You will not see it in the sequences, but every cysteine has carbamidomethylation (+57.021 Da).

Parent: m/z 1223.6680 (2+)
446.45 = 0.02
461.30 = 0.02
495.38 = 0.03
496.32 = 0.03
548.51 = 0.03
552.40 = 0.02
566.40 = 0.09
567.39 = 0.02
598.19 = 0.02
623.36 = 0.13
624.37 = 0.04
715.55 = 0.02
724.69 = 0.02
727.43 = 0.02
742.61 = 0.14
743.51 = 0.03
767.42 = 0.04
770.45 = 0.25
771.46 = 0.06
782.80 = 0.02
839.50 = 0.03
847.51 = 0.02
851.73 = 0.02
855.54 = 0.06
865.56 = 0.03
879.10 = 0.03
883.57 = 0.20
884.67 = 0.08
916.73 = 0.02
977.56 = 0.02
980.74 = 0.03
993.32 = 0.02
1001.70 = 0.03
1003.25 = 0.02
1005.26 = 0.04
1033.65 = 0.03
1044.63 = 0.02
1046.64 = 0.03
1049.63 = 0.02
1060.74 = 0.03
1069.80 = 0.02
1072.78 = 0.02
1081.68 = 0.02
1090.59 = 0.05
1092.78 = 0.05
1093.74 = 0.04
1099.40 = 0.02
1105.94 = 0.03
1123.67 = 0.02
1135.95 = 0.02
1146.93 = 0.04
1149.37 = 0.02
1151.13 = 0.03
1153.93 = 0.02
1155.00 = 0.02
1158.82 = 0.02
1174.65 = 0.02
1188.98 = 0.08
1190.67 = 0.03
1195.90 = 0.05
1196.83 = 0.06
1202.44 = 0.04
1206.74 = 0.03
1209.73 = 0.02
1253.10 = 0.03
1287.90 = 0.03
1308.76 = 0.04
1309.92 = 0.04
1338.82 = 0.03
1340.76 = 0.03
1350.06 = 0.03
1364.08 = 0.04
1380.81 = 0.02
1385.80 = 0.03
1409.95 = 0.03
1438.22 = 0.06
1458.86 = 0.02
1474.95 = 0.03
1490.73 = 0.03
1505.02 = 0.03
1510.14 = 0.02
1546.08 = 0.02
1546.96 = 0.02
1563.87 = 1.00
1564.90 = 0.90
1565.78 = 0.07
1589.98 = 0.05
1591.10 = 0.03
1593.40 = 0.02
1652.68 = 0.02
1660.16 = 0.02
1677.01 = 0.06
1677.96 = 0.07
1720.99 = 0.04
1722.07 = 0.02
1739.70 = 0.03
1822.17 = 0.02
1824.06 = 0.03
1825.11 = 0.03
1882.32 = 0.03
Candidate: [+26.0157]-LQGLGAGFIPGTLNTEIYDSIIK, probability 0.90
Modifications: an acetaldehyde adduct on the N-terminus
Calculated mass: 2445.3155 Da
Precursor mass error: +2.4 ppm
Intensity explained: 60%
Neutral mass: 2445.321 Da
Order not shown by the fragments: L1-G5, P10-G11, L13-N14, T15-K23
Fragment ions:
y14: 1563.87
y14 13C: 1564.90
b8: 770.45
b9: 883.57
a8: 742.61
b7: 623.36
b6: 566.40
b9 13C: 884.67
y15 13C: 1677.96
a9: 855.54
b8 13C: 771.46
y15: 1677.01
b7 13C: 624.37
y11: 1308.76
y11 13C: 1309.92
b5: 495.38
b9-H2O: 865.56
y12: 1409.95
y16 13C: 1825.11
y16: 1824.06
b6-H2O: 548.51
b6 13C: 567.39
y9: 1081.68

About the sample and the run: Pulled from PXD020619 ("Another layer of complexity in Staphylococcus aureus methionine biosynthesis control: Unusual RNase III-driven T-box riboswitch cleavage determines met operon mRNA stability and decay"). The sample was prepared from Staphylococcus aureus subsp. aureus str. Newman. The digestion used trypsin. The technique used to fragment the peptides was CID. Expect fragment mass errors of up to 0.5 m/z.